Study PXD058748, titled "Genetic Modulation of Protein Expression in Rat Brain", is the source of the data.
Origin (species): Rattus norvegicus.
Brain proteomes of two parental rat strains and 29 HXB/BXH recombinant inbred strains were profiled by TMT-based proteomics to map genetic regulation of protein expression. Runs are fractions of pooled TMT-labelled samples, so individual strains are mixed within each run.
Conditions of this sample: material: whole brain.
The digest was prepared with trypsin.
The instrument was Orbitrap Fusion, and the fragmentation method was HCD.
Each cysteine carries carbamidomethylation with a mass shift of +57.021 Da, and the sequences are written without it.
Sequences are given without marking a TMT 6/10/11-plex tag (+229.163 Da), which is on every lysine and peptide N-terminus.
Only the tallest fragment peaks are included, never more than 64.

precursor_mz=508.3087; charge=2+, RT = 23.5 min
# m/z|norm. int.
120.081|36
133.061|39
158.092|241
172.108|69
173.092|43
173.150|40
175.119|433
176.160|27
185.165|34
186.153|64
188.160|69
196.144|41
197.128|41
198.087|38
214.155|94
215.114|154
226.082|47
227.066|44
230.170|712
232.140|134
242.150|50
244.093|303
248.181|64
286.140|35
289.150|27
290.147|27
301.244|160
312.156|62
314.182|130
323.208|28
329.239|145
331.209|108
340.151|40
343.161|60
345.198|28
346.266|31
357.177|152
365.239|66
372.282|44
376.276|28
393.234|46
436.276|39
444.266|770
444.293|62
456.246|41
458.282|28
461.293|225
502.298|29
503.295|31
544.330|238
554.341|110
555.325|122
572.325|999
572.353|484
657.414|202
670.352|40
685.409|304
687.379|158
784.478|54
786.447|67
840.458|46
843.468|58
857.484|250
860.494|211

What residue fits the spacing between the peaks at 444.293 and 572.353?
For a gap of 128.060, the match is glutamine (Q), with residue mass 128.059.

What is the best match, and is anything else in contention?
VDQIVGR
Match confidence: firm

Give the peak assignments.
{"y1-NH3": 158.092, "y1": 175.119, "internal-QI-CO": 214.155, "y2-NH3": 215.114, "intact tag": 230.170, "y2": 232.140, "internal-QI": 242.150, "internal-DQ": 244.093, "a1": 301.244, "y3-NH3": 314.182, "b1": 329.239, "y3": 331.209, "internal-DQI": 357.177, "b2": 444.266, "y4": 444.293, "internal-DQIV": 456.246, "a3": 544.330, "y5-NH3": 555.325, "b3": 572.325, "y5": 572.353, "a4": 657.414, "y6-NH3": 670.352, "b4": 685.409, "y6": 687.379, "b5": 784.478}